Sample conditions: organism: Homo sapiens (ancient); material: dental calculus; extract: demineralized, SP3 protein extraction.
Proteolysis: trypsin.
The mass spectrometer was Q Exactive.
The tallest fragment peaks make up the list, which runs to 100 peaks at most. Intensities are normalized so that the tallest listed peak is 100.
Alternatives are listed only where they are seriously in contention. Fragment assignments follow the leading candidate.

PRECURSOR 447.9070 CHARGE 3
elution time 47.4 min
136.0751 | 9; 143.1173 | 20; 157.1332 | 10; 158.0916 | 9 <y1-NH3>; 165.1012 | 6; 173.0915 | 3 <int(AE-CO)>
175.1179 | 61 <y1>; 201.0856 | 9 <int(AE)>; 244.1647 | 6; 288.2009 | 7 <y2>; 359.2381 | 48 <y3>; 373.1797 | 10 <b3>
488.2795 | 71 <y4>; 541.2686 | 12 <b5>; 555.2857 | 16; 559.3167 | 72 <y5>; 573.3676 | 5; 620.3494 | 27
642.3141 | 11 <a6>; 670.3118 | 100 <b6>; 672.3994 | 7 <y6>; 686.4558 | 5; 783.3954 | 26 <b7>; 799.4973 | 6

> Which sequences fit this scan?
DTRPAELAEAIR (0.90)